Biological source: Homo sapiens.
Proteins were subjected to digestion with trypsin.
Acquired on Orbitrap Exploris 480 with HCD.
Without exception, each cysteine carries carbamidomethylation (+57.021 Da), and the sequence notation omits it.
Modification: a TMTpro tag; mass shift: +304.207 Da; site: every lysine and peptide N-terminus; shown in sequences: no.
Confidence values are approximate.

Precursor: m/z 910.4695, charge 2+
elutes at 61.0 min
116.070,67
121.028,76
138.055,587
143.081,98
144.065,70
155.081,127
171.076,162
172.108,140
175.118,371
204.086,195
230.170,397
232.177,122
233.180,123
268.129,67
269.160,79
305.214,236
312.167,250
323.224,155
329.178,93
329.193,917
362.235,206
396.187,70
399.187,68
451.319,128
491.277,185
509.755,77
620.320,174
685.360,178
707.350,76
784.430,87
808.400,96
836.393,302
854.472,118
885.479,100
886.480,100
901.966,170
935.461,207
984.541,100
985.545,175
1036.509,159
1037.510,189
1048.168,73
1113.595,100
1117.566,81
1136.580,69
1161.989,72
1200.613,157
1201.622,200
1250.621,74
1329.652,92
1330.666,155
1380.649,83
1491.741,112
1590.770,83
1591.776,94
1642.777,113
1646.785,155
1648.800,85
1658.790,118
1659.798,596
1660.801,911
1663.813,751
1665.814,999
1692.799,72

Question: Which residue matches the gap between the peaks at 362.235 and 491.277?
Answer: Difference 129.042, in line with glutamate (E) (residue mass 129.043).

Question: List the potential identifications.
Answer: GEESEVTVGGLEPGR
Reliability: 0.99

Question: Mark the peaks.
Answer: 175.118 = y1, 305.214 = tag ion, 312.167 = y3-NH3, 329.193 = y3, 362.235 = b1, 491.277 = b2, 620.320 = b3, 685.360 = y7, 707.350 = b4, 784.430 = y8, 808.400 = a5, 836.393 = b5, 885.479 = y9, 886.480 = y9 isotope, 935.461 = b6, 984.541 = y10, 1036.509 = b7, 1037.510 = b7 isotope, 1113.595 = y11, 1117.566 = b8-H2O, 1200.613 = y12, 1201.622 = y12 isotope, 1329.652 = y13, 1491.741 = b12

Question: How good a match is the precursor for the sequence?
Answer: The expected m/z is 910.4715, making the error -2.2 ppm.

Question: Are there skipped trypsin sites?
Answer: It has none.

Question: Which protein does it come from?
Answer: Tenascin-X (TNXB, P22105), residues 2143 to 2157.

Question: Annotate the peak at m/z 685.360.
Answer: The m/z 685.360 peak is y7, meaning the last 7 residues (GGLEPGR), charge 1+.